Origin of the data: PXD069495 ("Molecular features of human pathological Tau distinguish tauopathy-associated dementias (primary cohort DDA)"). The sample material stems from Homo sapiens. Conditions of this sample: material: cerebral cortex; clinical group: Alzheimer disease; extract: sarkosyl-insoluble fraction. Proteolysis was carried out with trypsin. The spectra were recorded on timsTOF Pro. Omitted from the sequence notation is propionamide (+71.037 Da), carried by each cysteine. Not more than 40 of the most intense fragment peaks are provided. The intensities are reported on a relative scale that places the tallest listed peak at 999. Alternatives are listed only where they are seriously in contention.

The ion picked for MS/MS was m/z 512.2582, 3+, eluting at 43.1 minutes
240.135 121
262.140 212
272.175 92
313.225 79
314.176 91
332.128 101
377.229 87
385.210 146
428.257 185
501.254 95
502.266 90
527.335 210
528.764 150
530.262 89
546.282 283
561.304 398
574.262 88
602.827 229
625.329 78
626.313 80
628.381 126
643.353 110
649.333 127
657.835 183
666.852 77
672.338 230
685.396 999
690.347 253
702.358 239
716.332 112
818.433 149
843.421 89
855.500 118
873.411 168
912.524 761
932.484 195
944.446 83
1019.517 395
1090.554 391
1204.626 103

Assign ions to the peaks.
262.140 y2 +DK, 561.304 y4 +WL, 690.347 y5 +E, 932.484 y7 +NK, 1019.517 y8 +S, 1090.554 y9 +A, 702.358 y12^2+ +AEL, 332.128 b3 +MAE, 672.338 y5-H2O, 501.254 y8-H2O^2+, 657.835 y11-H2O^2+, 385.210 AELA internal

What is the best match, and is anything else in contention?
MAELASNKEWLDK - high, 99%